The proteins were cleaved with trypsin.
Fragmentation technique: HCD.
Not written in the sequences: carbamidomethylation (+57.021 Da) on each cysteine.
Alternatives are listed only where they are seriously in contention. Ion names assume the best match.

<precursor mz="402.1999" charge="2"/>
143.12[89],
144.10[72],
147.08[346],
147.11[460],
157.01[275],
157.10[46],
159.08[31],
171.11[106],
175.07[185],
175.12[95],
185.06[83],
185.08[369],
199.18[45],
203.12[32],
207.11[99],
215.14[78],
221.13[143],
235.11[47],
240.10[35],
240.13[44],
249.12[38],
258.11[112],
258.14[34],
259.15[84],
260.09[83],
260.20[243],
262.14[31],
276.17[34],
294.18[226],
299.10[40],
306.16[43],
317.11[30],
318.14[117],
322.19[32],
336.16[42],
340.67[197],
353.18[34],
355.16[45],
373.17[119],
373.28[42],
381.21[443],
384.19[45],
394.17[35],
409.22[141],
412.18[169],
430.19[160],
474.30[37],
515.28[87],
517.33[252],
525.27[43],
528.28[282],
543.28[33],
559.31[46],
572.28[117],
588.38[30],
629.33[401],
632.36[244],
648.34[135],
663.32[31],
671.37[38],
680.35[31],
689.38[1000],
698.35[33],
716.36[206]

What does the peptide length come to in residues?
7 residues.

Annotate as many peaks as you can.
{"147.11": "y1", "294.18": "y2", "381.21": "y3", "528.28": "y4", "629.33": "y5", "716.36": "y6", "175.07": "b2", "276.17": "y2-H2O", "306.16": "y5-H2O++", "698.35": "y6-H2O", "258.11": "b3-H2O", "147.08": "a2", "318.14": "internal STF-H2O", "336.16": "internal STF"}

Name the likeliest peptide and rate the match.
SSTFSFK (confidence 0.99)

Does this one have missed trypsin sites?
No.